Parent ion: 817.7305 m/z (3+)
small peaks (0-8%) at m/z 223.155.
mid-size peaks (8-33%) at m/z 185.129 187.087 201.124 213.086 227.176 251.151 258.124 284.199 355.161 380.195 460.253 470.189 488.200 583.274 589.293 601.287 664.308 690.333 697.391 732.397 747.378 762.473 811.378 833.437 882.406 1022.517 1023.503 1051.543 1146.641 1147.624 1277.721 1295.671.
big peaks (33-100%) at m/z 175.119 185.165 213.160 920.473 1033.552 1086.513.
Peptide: VLAAGGIDPEQWQGFAFGM[+15.9949]GIDR (prob. 90%)
PTMs: oxidation on M19
Calculated mass: 2450.1689 Da
Mass error: +0.3 ppm
Intensity explained: 38%
Backbone bonds with an ion: 9 of 22
Residues the ladder does not order: V1-L2, A4-D8, P9-Q11, W12-Q13, G14-A16, G18-M19, G20-D22
What each peak is: 175.119 [y1], 460.253 [y4], 664.308 [y6], 811.378 [y7], 1086.513 [y10], 213.160 [b2], 284.199 [b3], 697.391 [b8], 1051.543 [b11], 747.378 [y7-64], 185.165 [a2], 355.161 [int PEQ], 470.189 [int DPEQ]

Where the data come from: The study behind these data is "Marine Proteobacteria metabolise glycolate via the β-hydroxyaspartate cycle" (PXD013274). Organism of origin: Paracoccus denitrificans PD1222. Recorded for this sample: strain: PD1222; material: cells; time: mid-exponential phase; extract: SDS lysate, tryptic peptides (SP3). enzyme=trypsin. Instrument = Q Exactive.